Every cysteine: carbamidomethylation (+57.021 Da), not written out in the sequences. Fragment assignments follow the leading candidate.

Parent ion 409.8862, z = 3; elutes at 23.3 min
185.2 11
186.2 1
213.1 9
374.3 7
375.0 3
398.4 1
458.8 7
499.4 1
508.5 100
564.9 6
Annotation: y8^2+ 458.8; y9^2+ 508.5; y10^2+ 564.9; b2 213.1; b7-18^2+ 375.0; a2 185.2
Candidate sequences:
1. VIVSVMHEEGK | good, 90%
PTMs: none
Mass error: +3.1 ppm
Share of listed intensity explained: 93%
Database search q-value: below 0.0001
Observed mass: 1226.637 Da
Order not shown by the fragments: S4-K11

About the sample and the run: The sample under study is from Eubacterium limosum. The sample: strain: ATCC 8486; genome: CP019962.1; material: cells; treatment: gamma-butyrobetaine as growth substrate; dose: 50 mM; medium: defined anaerobic low salt medium. Protease: trypsin. The mass spectrometer was Orbitrap Fusion. MS2 resolution: low (0.5 m/z tolerance).